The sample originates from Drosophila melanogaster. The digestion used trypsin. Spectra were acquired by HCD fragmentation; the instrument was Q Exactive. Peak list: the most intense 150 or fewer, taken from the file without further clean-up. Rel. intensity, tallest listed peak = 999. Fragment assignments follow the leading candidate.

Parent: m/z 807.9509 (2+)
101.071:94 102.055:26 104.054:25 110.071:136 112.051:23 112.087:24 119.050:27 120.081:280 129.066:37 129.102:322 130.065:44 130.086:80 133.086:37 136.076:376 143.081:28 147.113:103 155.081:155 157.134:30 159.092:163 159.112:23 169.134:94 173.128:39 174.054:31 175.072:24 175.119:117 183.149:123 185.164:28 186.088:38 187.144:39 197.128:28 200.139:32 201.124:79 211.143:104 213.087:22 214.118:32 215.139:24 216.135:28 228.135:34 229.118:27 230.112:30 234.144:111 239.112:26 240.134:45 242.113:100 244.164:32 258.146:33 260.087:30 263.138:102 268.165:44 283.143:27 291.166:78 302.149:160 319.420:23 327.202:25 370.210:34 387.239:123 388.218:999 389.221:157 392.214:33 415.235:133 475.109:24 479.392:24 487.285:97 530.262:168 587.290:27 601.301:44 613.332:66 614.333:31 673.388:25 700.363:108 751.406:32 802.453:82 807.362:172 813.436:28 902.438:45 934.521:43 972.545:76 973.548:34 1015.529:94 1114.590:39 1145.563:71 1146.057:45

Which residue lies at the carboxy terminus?
The residue is lysine (K).

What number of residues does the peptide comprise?
Residues: 16.

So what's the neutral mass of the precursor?
A neutral mass of 1613.887 Da follows from (m/z − 1.00728) × 2.

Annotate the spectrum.
147.113 is y1 +K | 234.144 is y2 +S | 291.166 is y3 +G | 388.218 is y4 +P | 487.285 is y5 +V | 802.453 is y8 +MAL | 972.545 is y10 +GI | 751.406 is y15^2 | 211.143 is b2 +LP | 268.165 is b3 +G | 415.235 is b4 +F | 700.363 is b7 +LDG | 1015.529 is b10 +IMA | 129.102 is y1-H2O | 130.086 is y1-NH3 | 216.135 is y2-H2O | 370.210 is y4-H2O | 183.149 is a2 | 387.239 is a4 | 155.081 is PG internal | 169.134 is VP-CO internal | 197.128 is VP internal | 201.124 is LD-CO internal | 229.118 is LD internal | 242.113 is PGS internal | 302.149 is PGF internal | 530.262 is PGFLD internal | 104.054 is imm M | 120.081 is imm F | 389.221 is y4 isotope | 973.548 is y10 isotope

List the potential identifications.
LPGFLDGIMALVPGSK, confident, 99%

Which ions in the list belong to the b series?
b2, b3, b4, b7 and b10.